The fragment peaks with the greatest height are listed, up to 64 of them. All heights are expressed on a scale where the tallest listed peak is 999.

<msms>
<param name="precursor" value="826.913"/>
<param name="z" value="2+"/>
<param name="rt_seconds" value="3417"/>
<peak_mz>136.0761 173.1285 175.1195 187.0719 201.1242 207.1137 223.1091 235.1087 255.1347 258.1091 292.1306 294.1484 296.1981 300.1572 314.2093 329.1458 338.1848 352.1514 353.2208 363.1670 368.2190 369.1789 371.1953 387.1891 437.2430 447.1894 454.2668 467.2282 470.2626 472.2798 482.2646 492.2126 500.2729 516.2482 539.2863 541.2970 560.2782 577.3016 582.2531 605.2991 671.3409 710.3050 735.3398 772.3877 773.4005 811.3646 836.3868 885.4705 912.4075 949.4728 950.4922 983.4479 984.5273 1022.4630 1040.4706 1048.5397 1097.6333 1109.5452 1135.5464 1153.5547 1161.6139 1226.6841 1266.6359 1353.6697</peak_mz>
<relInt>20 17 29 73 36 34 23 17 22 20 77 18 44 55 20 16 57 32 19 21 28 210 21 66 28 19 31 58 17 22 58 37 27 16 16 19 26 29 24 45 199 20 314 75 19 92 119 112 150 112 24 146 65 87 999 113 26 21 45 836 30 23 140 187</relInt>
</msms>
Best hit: GEISIIGATTQDEYR 90%
Mods: none; Calculated monoisotopic mass: 1651.8053 Da; Intensity explained: 65%; Bond coverage: 13 of 14; Order taken from the database: G1-E2
Ions assigned:
- 1040.4706: y(9)
- 1153.5547: y(10)
- 369.1789: b(4)-18
- 1353.6697: y(12)
- 912.4075: y(7)
- 983.4479: y(8)
- 1266.6359: y(11)
- 811.3646: y(6)
- 1022.4630: y(9)-18
- 187.0719: b(2)
- 387.1891: b(4)
- 467.2282: y(3)
- 482.2646: b(5)-18
- 338.1848: y(2)
- 300.1572: b(3)
- 1135.5464: y(10)-18
- 296.1981: internal-ISI-18
- 201.1242: internal-IS
- 175.1195: y(1)
- 500.2729: b(5)
- 582.2531: y(4)
- 472.2798: a(5)
- 314.2093: internal-ISI
- 710.3050: y(5)
- 136.0761: imm. Y
- 173.1285: internal-IS-28

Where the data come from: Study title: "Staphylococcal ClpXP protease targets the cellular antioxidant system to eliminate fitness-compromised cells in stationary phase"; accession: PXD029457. Biological source: Staphylococcus aureus. enzyme=trypsin. Measurements were performed with Orbitrap Fusion Lumos as the instrument.